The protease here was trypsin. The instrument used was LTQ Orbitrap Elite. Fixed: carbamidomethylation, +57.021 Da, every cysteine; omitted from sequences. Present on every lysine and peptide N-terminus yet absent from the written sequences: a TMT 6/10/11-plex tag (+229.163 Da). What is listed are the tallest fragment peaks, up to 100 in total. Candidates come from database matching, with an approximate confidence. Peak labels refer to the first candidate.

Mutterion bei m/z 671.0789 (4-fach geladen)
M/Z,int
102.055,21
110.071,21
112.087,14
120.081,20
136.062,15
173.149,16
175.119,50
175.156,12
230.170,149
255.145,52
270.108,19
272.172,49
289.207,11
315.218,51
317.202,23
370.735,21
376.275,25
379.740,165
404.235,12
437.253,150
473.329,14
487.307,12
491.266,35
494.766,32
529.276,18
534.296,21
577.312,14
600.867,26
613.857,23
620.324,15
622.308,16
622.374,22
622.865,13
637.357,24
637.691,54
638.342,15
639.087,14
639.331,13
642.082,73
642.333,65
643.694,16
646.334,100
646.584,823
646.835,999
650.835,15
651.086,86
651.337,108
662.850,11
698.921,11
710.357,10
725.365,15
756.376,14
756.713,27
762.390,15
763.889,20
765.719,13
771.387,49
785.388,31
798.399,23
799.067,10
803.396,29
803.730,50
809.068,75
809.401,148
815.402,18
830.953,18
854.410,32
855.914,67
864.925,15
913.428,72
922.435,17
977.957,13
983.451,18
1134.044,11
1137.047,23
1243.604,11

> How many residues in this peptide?
Residues: 17.

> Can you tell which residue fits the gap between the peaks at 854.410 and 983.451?
A gap of 129.041 fits glutamate (E), residue mass 129.043.

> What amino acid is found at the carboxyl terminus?
Arginine, R.

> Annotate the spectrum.
- 175.119: y1 +R
- 272.172: y2 +P
- 315.218: y3^2 +K
- 379.740: y4^2 +E
- 437.253: y5^2 +D
- 494.766: y6^2 +D
- 317.202: b1 +S
- 404.235: b2 +S
- 491.266: b3 +S
- 725.365: b5 +FS
- 854.410: b6 +E
- 983.451: b7 +E
- 763.889: b10^2 +KGE
- 255.145: y2-NH3
- 370.735: y4-H2O^2
- 529.276: y7-H3PO4^2
- 1243.604: y9-H3PO4
- 622.308: y9-H3PO4^2
- 620.324: b4-H2O
- 798.399: b11-H3PO4^2
- 855.914: b12-H3PO4^2
- 913.428: b13-H3PO4^2
- 977.957: b14-H3PO4^2
- 289.207: a1
- 646.584: p-H3PO4^4
- 487.307: internal-EK
- 102.055: immonium E
- 112.087: immonium R-NH3
- 120.081: immonium F
- 230.170: cleaved tag
- 646.835: p-H3PO4^4 M+1

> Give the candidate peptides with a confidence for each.
SSSFSEEKGES(ph)DDEKPR
Probability: 99%
Lower-ranked matches: none close

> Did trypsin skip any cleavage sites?
Total missed: 1 (after K8).

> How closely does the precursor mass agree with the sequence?
Calculated m/z 671.0782 implies an error of +1.0 ppm.

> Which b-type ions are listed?
b1, b2, b3, b5, b6, b7 and b10.

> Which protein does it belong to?
Apoptotic chromatin condensation inducer in the nucleus (Acin1, E9PST5), residues 206 to 222.